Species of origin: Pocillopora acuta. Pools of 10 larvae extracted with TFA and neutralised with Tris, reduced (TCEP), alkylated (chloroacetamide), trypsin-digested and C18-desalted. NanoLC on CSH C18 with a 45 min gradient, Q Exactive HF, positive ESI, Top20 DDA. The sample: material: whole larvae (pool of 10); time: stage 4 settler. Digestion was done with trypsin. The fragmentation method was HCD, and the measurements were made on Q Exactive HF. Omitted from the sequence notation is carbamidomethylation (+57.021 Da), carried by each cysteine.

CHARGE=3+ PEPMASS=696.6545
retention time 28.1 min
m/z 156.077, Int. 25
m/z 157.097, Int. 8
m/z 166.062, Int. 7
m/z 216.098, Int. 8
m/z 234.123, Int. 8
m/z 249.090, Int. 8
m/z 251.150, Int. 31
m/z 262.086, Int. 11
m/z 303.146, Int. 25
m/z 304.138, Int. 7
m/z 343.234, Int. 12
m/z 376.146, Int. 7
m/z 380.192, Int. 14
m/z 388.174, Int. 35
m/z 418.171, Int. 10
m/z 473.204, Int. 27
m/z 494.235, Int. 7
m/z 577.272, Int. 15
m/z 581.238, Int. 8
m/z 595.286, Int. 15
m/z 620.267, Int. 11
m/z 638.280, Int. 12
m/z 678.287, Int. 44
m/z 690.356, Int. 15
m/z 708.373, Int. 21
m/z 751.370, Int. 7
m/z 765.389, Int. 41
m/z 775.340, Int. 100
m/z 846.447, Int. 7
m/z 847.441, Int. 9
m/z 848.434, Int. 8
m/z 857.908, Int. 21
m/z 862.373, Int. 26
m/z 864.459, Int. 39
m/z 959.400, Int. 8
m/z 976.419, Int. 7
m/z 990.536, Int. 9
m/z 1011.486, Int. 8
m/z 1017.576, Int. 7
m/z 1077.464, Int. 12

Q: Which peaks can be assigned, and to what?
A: 156.077 [y1], 303.146 [y2], 418.171 [y3], 581.238 [y4], 678.287 [y5], 775.340 [y6], 388.174 [y6^2], 862.373 [y7], 976.419 [y8], 1077.464 [y9], 251.150 [b2], 380.192 [b3], 494.235 [b4], 595.286 [b5], 708.373 [b6], 765.389 [b7], 864.459 [b8], 1011.486 [b9], 959.400 [y8-NH3], 577.272 [b5-H2O], 690.356 [b6-H2O], 846.447 [b8-H2O], 157.097 [GV internal], 216.098 [NT internal], 249.090 [M(+15.99)T internal], 473.204 [PPYD internal], 620.267 [PPYDF internal]

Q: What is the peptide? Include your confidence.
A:
1) LHENTIGVM(+15.99)TNSPPYDFH	near certain

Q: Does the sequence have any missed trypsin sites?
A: It has none.

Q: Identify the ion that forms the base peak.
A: At m/z 775.340 the ion is y6, which denotes the last 6 residues (PPYDFH), charge 1+.

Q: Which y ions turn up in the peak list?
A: y1, y2, y3, y4, y5, y6, y7, y8 and y9.